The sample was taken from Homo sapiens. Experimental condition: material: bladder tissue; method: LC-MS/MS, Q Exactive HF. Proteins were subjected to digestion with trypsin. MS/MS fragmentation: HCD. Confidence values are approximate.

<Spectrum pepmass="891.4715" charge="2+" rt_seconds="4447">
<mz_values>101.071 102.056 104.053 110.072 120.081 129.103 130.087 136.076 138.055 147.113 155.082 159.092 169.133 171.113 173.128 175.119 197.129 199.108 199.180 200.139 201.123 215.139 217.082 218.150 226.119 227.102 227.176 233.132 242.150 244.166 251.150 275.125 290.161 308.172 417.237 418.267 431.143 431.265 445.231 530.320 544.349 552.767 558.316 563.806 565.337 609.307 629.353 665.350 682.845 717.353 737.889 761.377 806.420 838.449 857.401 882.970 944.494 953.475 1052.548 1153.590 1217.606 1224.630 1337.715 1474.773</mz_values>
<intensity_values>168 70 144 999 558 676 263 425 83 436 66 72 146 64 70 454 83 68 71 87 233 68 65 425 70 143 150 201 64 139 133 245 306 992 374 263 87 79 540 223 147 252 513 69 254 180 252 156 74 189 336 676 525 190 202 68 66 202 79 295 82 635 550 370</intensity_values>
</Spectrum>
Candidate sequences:
- AVHHLATVDC(cam)IFSLAK, firm, 99%
Modifications: carbamidomethylation on C10 | Chemical formula: C80H128N22O22S | Bonds covered: 13 of 15 | Protein: DNA mismatch repair protein Msh3 (MSH3, P20585) | Position in protein: 824-839
Annotated peaks: imm H at 110.072, b3 at 308.172, y1-18 at 129.103, y11 at 1224.630, imm F at 120.081, y12 at 1337.715, b4 at 445.231, y14^2 at 806.420, b5 at 558.316, y1 at 147.113, y2 at 218.150, a4 at 417.237, y13 at 1474.773, y13^2 at 737.889, b3-18 at 290.161, y10 at 1153.590, y1-17 at 130.087, y4 at 418.267, y5 at 565.337, b10^2 at 552.767, b6 at 629.353, internal HH at 275.125, y2-17 at 201.123, a5 at 530.320, y8 at 953.475, y7 at 838.449, b13-18^2 at 717.353, b11^2 at 609.307, internal HL at 251.150, y2-18 at 200.139, b11 at 1217.606, y9 at 1052.548, b12^2 at 682.845, b9 at 944.494, b2 at 171.113